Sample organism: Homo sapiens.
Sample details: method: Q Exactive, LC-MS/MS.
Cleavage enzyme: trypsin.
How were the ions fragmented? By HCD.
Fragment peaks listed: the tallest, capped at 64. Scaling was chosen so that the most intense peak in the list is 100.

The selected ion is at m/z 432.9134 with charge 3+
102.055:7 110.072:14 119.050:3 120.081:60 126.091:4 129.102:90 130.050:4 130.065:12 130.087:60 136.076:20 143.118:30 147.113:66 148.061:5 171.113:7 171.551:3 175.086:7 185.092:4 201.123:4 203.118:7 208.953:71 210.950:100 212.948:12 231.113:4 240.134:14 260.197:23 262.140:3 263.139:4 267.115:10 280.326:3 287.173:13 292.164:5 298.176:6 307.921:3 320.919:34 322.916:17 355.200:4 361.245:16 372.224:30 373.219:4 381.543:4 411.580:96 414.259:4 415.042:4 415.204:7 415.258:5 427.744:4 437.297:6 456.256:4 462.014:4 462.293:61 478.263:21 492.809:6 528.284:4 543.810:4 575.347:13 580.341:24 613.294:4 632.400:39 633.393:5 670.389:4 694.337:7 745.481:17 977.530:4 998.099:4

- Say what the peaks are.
  102.055	imm. E
120.081	imm. F
129.102	y1-H2O
130.087	y1-NH3
147.113	y1
231.113	b2-CH4SO
260.197	y2
267.115	a2
361.245	y3
411.580	precursor-CH4SO+++
437.297	y8++
462.293	y4
492.809	y9-H2O++
575.347	y10++
632.400	y6
745.481	y7

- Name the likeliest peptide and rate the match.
  M(+15.99)FEKLGITTIK
Match probability: 0.99